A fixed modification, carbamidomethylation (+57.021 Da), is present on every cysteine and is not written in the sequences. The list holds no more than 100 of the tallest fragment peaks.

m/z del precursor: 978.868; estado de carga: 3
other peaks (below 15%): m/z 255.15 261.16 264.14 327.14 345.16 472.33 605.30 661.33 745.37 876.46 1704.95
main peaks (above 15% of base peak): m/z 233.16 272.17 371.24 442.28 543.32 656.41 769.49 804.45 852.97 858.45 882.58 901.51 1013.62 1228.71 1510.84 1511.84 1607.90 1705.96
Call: GTWFLTGILGSPPPPGQSQMLLLTAVPR
Assignment confidence: 99%
Modified residues: none
Chemical formula: C136H216N34O36S
Explained intensity: 97%
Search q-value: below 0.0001
Protein: Vitamin K-dependent protein Z (Proz, Q9CQW3)
Organism: Mus musculus
Neutral mass: 2933.582 Da
Stretches of unproven order: G1-W3, F4-L5, T6-I8, L9-S11, P15-Q17, S18-Q19, P27-R28
Assignments: 233.16 internal FL-CO, 255.15 y2-NH3, 261.16 internal FL, 272.17 y2, 327.14 b3-H2O, 345.16 b3, 371.24 y3, 442.28 y4, 543.32 y5, 605.30 b5, 656.41 y6, 745.37 b7-H2O, 769.49 y7, 804.45 y15++, 852.97 y16++, 858.45 b8-H2O, 876.46 b8, 882.58 y8, 901.51 y17++, 1013.62 y9, 1228.71 y11, 1510.84 y14, 1511.84 y14 M+1, 1607.90 y15, 1704.95 y16, 1705.96 y16 M+1

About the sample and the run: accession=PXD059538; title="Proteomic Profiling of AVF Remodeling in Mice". The sample comes from Mus musculus. The sample: material: inferior vena cava tissue; time: postoperative day 7. Peptides were generated by digestion with trypsin. The peptides were measured on Q Exactive HF.